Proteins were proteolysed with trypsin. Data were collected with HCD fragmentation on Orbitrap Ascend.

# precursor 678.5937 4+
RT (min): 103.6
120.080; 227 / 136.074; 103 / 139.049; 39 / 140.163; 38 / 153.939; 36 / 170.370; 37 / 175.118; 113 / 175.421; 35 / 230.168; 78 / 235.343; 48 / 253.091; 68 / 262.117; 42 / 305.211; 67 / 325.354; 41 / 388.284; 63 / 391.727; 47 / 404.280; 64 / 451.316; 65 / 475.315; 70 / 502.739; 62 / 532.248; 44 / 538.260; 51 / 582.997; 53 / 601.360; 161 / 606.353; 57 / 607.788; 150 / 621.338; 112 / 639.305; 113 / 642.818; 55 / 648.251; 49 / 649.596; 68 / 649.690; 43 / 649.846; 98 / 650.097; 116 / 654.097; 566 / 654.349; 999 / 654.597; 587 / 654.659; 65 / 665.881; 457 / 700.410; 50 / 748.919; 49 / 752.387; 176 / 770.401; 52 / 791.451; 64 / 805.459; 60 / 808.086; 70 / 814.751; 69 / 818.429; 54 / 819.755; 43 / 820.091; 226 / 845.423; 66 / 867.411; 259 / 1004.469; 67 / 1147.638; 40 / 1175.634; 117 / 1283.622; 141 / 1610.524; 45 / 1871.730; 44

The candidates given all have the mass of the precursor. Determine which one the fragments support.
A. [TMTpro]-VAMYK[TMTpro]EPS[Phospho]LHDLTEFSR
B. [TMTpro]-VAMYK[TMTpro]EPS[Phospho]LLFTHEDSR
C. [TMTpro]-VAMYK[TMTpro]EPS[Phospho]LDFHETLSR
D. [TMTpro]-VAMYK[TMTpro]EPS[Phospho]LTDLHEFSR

The answer is [TMTpro]-VAMYK[TMTpro]EPS[Phospho]LHDLTEFSR, option A. b and y ions matched: 12 for A, 8 for B, 8 for C and 9 for D.

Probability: 0.99
Explained peaks:
120.08: imm(F)
136.07: imm(Y)
175.12: y1
253.09: int(HD)
305.21: cleaved tag
404.28: b1
475.32: b2
502.74: y8^2
538.26: y4
601.36: b5^2
606.35: b3
639.31: y5
654.10: precursor-H3PO4^4
654.35: precursor-H3PO4^4 isotope
654.60: precursor-H3PO4^4 2nd isotope
665.88: b6^2
748.92: b8-H3PO4^2
752.39: y6
805.46: b9-H3PO4^2
867.41: y7
1004.47: y8
1283.62: y11-H3PO4